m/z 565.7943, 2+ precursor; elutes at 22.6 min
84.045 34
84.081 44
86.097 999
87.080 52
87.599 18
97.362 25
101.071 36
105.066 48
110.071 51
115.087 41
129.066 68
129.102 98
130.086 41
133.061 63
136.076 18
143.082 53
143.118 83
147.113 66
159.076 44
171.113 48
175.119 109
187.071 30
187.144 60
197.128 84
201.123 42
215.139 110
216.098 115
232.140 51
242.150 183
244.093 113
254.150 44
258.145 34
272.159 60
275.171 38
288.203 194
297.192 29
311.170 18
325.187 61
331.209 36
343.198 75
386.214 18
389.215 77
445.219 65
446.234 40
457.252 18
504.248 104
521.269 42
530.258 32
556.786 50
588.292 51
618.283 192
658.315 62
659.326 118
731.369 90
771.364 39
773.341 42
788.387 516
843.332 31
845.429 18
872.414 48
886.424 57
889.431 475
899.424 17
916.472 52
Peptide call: AGLTGLNDNQK
Reliability: secure, 99%
Close rivals: none
Molecular formula: C46H79N15O18 | Calculated monoisotopic mass: 1129.5728 Da | Matched intensity: 71% | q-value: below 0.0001 | Species: Paracoccus denitrificans
Fragment ions: 86.10 (immonium L/I) | 788.39 (y7) | 889.43 (y8) | 618.28 (y5) | 242.15 (b3) | 215.14 (internal-LT) | 504.25 (y4) | 129.10 (y1-H2O) | 731.37 (y6) | 197.13 (internal-LT-H2O) | 143.12 (internal-GL-CO) | 389.22 (y3) | 343.20 (b4) | 129.07 (b2) | 147.11 (y1) | 445.22 (y8²⁺) | 325.19 (b4-H2O) | 272.16 (internal-GLT) | 187.14 (internal-LT-CO) | 556.79 (precursor-H2O²⁺) | 171.11 (internal-GL) | 872.41 (y8-NH3) | 254.15 (internal-GLT-H2O) | 84.08 (immonium K-NH3) | 159.08 (internal-TG) | 521.27 (y10-H2O²⁺) | 130.09 (y1-NH3) | 771.36 (y7-NH3) | 275.17 (y2) | 101.07 (a2) | 84.05 (immonium Q-NH3) | 258.15 (y2-NH3)
Looks chimeric with: AAVTEAMANPR, 2+, precursor 565.78. Ions: 143.08 (b2) | 175.12 (y1) | 386.21 (y3) | 457.25 (y4) | 588.29 (y5) | 659.33 (y6)

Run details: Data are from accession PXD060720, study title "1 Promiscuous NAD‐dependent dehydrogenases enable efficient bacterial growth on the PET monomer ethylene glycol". organism=Paracoccus denitrificans SD1. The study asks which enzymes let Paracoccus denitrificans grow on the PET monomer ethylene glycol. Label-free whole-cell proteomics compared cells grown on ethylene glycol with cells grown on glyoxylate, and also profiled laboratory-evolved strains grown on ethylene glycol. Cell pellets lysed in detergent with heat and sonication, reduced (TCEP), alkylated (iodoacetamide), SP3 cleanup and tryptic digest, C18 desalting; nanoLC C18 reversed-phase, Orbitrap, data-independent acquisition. Sample conditions: material: cells. Proteins were cut into peptides with trypsin. The instrument was Orbitrap Exploris 480, and the fragmentation method was HCD.